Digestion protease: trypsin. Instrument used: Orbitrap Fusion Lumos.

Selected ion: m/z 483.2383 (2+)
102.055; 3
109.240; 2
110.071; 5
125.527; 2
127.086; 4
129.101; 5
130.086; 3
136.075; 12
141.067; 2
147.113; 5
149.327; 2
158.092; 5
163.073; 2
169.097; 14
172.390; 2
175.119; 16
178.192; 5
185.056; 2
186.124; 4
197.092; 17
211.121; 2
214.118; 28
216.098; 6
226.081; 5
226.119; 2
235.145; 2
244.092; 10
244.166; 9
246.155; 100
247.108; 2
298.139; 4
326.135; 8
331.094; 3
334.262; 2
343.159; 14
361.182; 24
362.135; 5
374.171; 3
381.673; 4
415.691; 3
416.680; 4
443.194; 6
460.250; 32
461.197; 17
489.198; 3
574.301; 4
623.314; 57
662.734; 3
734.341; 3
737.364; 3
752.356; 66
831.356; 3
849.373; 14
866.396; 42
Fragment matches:
175.119 → y1 +R
246.155 → y2 +A
361.182 → y3 +D
460.250 → y4 +V
623.314 → y5 +Y
752.356 → y6 +E
866.396 → y7 +N
214.118 → b2 +VN
343.159 → b3 +E
158.092 → y1-NH3
734.341 → y6-H2O
849.373 → y7-NH3
197.092 → b2-NH3
326.135 → b3-NH3
489.198 → b4-NH3
186.124 → a2
216.098 → NE-CO internal
226.081 → NE-H2O internal
244.092 → NE internal
102.055 → immonium E
136.075 → immonium Y
Proposed peptide: VNEYVDAR (prob. 99%)
Modified residues: none
Formula: C41H64N12O15
Monoisotopic mass: 964.4614 Da
Matched intensity: 78%
Bond coverage: 7 of 7
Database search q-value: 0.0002